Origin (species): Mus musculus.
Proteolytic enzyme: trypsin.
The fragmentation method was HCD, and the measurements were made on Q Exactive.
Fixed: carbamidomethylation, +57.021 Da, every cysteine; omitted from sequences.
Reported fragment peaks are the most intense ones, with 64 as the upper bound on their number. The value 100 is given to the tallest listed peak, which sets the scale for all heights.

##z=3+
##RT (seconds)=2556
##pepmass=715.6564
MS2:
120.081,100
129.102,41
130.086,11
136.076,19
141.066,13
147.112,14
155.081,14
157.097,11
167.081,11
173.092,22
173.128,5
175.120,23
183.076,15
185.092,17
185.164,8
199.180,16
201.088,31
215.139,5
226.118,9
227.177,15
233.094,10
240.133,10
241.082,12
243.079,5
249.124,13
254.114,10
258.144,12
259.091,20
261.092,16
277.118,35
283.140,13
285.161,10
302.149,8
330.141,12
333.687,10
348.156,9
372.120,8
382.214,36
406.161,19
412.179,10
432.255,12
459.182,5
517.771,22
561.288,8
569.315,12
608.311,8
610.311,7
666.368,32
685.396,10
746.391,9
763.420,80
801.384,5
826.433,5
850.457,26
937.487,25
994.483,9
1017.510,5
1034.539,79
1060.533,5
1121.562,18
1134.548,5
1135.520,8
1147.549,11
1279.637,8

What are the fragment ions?
175.120 -> y1, 432.255 -> y4, 569.315 -> y5, 285.161 -> y5 2+, 666.368 -> y6, 333.687 -> y6 2+, 763.420 -> y7, 382.214 -> y7 2+, 850.457 -> y8, 937.487 -> y9, 1034.539 -> y10, 517.771 -> y10 2+, 1121.562 -> y11, 561.288 -> y11 2+, 1279.637 -> y13, 201.088 -> b2, 348.156 -> b3, 746.391 -> y7-NH3, 1017.510 -> y10-NH3, 183.076 -> b2-H2O, 330.141 -> b3-H2O, 459.182 -> b4-H2O, 173.092 -> a2, 157.097 -> internal SP-CO, 167.081 -> internal SP-H2O, 185.092 -> internal SP, 233.094 -> internal EM-CO, 240.133 -> internal SVA-H2O, 241.082 -> internal EE-H2O, 243.079 -> internal EM-H2O, 249.124 -> internal FE-CO, 258.144 -> internal SVA, 259.091 -> internal EE, 261.092 -> internal EM, 277.118 -> internal FE, 406.161 -> internal FEE, 120.081 -> immonium F

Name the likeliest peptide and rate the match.
EAFEEMEGTSPSSPPHSVAR
Assignment confidence: confident, 99%

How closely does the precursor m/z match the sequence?
m/z (calc) = 715.6566; error = -0.3 ppm.

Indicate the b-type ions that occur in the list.
b2 and b3.

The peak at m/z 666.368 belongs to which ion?
Ion: y6. m/z: 666.368. Corresponds to the last 6 residues (PHSVAR), charge 1+.